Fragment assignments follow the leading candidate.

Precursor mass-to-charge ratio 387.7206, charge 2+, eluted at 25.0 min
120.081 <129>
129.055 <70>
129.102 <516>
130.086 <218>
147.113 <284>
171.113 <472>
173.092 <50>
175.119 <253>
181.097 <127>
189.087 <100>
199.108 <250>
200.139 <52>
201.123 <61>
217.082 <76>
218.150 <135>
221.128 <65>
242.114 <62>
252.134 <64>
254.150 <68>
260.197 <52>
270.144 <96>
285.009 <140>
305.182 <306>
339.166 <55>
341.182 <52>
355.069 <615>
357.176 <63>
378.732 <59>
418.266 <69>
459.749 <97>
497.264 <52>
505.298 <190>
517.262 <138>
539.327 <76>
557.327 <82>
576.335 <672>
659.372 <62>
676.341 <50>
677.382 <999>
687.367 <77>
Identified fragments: 129.102 (y(1)-18) | 130.086 (y(1)-17) | 147.113 (y(1)) | 171.113 (a(2)) | 173.092 (int TA) | 181.097 (b(2)-18) | 199.108 (b(2)) | 200.139 (y(2)-18) | 201.123 (y(2)-17) | 218.150 (y(2)) | 252.134 (b(3)-18) | 270.144 (b(3)) | 305.182 (y(3)) | 339.166 (b(4)-18) | 357.176 (b(4)) | 418.266 (y(4)) | 505.298 (y(5)) | 576.335 (y(6)) | 659.372 (y(7)-18) | 677.382 (y(7))
Best candidate: PTASISAK (99%)
Mods: none
Formula: C33H59N9O12
Mass error: -2.2 ppm
Matched intensity: 67%
Source protein: Non-selective voltage-gated ion channel VDAC2 (VDAC2, P45880)

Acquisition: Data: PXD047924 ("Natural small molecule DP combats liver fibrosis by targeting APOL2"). Derived from Homo sapiens. Proteolytic enzyme: trypsin. Note that the data were acquired on Q Exactive with HCD fragmentation.